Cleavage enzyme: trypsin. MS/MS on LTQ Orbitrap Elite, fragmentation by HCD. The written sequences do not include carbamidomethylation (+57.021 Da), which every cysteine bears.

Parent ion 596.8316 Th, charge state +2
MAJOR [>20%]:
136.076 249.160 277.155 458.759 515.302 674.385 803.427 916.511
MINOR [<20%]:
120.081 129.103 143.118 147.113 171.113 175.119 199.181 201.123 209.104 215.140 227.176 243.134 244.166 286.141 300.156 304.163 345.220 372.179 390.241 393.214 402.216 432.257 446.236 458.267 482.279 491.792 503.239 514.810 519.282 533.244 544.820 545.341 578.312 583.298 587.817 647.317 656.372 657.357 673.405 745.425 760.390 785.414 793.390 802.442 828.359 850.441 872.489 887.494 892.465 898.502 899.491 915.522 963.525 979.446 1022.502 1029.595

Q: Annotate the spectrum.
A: immonium Y (136.076); y_1 (175.119); internal LL-28 (199.181); internal LE-28 (215.140); internal LL (227.176); internal LE (243.134); a_2 (249.160); b_2 (277.155); y_2 (304.163); internal LEQ(+0.98) (372.179); b_3 (390.241); y_6-18^2 (393.214); y_6^2 (402.216); y_3 (432.257); y_7^2 (458.759); y_8^2 (515.302); b_4 (519.282); y_4 (545.341); y_5-18 (656.372); y_5-17 (657.357); y_5 (674.385); y_6-18 (785.414); y_6 (803.427); y_7-18 (898.502); y_7-17 (899.491); y_7 (916.511); y_8 (1029.595)

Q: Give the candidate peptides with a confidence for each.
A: YLLEQ(+0.98)LKER, 0.99

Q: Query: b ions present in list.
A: b2, b3 and b4.

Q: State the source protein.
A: Cyclic GMP-AMP synthase (CGAS, Q8N884), residues 415 to 423.

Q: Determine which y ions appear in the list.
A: y1, y2, y3, y4, y5, y6, y7 and y8.